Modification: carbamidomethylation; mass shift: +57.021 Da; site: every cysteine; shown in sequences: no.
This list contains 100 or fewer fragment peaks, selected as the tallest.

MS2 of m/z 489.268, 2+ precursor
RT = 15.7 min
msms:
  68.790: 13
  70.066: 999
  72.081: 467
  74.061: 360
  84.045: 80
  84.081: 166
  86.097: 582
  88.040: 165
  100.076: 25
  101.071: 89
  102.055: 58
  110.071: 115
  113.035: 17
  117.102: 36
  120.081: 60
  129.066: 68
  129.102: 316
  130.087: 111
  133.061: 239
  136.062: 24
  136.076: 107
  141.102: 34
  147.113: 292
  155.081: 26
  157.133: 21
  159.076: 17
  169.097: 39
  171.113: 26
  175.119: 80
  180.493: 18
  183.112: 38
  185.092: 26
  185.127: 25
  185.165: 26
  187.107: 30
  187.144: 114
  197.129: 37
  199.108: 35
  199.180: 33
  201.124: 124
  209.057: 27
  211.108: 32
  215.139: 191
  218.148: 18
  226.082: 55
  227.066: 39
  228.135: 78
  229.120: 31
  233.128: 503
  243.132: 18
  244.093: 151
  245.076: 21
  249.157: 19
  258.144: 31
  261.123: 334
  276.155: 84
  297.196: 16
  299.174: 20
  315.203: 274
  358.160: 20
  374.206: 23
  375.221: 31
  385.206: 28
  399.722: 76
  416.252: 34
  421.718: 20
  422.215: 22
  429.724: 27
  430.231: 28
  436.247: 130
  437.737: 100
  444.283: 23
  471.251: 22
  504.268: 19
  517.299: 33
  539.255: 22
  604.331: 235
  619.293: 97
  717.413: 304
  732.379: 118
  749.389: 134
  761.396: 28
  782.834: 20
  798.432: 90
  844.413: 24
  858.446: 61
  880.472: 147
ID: PYISTTPAK, very strong, 99%
Chemical formula: C45H72N10O14
Explained intensity: 57%
Protein match: Integrin beta-1 (ITGB1, P05556)
Location: 194-202
Precursor neutral mass: 976.521 Da
Order not shown by the fragments: none
Assignments:
147.113	y(1) +K
218.148	y(2) +A
315.203	y(3) +P
416.252	y(4) +T
517.299	y(5) +T
604.331	y(6) +S
717.413	y(7) +I
880.472	y(8) +Y
261.123	b(2) +PY
374.206	b(3) +I
129.102	y(1)-H2O
130.087	y(1)-NH3
201.124	y(2)-NH3
233.128	a(2)
141.102	int PA-CO
169.097	int PA
171.113	int TP-CO
199.108	int TP
70.066	P immonium
74.061	T immonium
84.081	K-NH3 immonium
86.097	L/I immonium
136.076	Y immonium

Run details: Derived from Homo sapiens. Conditions of this sample: run type: fraction series; strain: MHCC97H; material: cells; health: hepatocellular carcinoma; method: Q Exactive, data-dependent LC-MS/MS; fraction: fraction 2. Fragmentation: HCD.